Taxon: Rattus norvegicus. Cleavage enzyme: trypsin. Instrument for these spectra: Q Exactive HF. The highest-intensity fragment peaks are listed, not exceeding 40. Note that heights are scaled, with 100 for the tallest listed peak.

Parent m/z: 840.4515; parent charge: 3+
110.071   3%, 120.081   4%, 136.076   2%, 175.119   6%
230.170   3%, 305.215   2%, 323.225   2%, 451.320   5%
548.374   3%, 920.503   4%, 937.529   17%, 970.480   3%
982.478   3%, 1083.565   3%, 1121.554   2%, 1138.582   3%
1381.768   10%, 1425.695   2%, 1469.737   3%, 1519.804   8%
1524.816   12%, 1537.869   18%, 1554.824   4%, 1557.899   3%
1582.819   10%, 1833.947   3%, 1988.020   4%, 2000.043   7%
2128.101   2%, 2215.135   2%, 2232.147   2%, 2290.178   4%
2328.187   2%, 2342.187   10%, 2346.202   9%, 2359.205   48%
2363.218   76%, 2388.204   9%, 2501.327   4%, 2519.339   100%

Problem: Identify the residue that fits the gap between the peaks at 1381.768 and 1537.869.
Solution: The residue matching the gap of 156.101 is arginine (R), residue mass 156.101.

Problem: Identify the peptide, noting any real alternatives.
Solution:
1. (tmtpro)-SQPSYDRPSFLPPGPGLMLR - 0.99

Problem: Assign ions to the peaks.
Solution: y1 +R (175.119); y9 (937.529); y13 (1381.768); y14 +R (1537.869); y18 (2000.043); y19 +Q (2128.101); b6 (982.478); b7 +R (1138.582); b10 +PSF (1469.737); b11 +L (1582.819); b14 +PPG (1833.947); b16 +PG (1988.020); b18 +LM (2232.147); y9-17 (920.503); b7-17 (1121.554); b18-17 (2215.135); b19-17 (2328.187); a11 (1554.824); parent (2519.339); F immonium (120.081); Y immonium (136.076); whole tag (305.215)

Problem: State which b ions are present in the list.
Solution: b6, b7, b10, b11, b14, b16 and b18.

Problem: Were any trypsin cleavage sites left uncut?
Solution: Zero missed sites.